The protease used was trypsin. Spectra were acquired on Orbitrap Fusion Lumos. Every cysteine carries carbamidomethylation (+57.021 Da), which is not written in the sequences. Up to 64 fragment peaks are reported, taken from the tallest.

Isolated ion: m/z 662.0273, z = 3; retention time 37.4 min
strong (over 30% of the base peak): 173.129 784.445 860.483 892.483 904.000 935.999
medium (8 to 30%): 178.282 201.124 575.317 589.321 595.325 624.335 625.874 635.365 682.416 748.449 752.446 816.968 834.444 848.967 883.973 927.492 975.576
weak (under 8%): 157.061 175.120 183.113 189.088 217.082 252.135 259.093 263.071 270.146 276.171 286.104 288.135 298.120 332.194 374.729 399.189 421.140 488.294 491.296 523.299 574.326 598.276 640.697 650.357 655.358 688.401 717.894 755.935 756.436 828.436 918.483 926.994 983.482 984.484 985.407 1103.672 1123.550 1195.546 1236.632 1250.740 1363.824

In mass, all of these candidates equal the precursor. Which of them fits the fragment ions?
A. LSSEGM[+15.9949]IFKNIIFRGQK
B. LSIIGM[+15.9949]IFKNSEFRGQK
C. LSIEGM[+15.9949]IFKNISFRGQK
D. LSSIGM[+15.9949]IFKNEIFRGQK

Selected: A, LSSEGM[+15.9949]IFKNIIFRGQK.

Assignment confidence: 0.99
Fragment annotation: 173.129 [a2], 183.113 [b2-H2O], 189.088 [int. SE-CO], 201.124 [b2], 217.082 [int. SE], 270.146 [b3-H2O], 276.171 [int. FK], 332.194 [y3], 374.729 [y6^2], 399.189 [b4-H2O], 421.140 [int. SEGM[+15.9949]], 488.294 [y4], 595.325 [y15^3], 624.335 [y16^3], 625.874 [y10^2], 635.365 [y5], 640.697 [precursor-CH4SO^3], 682.416 [y11^2], 748.449 [y6], 752.446 [y13-CH4SO^2], 755.935 [y12^2], 756.436 [y12^2+i], 784.445 [y13^2], 816.968 [y14-CH4SO^2], 848.967 [y14^2], 860.483 [y15-CH4SO^2], 883.973 [y15-NH3^2], 892.483 [y15^2], 904.000 [y16-CH4SO^2], 926.994 [y16-H2O^2], 927.492 [y16-NH3^2], 935.999 [y16^2], 975.576 [y8], 1103.672 [y9], 1123.550 [b10], 1236.632 [b11], 1250.740 [y10], 1363.824 [y11]